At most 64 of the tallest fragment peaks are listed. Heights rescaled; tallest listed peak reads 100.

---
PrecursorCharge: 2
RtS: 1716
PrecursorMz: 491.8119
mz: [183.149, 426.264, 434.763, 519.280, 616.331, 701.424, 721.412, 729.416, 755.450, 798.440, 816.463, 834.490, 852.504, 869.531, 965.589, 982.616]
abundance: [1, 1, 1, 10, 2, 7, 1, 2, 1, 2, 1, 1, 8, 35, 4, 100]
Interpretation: IPRQSLRL, probability 90%
Formula: C43H79N15O11 | Precursor mass error: +0.9 ppm | Share of listed intensity explained: 83% | Bonds covered: 2 of 7 | Taxon: Homo sapiens | Measured neutral mass: 981.609 Da | Order not fixed by the main ion series: P2-R7
Fragment matches: precursor 982.616; y7 869.531; y7-NH3 852.504; b7++ 426.264; b7-NH3 834.490; a2 183.149; y6-NH3 755.450

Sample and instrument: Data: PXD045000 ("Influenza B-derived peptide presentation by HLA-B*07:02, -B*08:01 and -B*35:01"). Sample from Homo sapiens. The sample: strain: C1R.B*07:02; material: B-lymphoblastoid cells; genotype: transfected with HLA-B*07:02; treatment: uninfected; extract: HLA class I peptides immunopurified with W6/32 antibody; fraction: pool 6. Protease treatment was omitted before the peptides were measured. Instrument for these spectra: Q Exactive.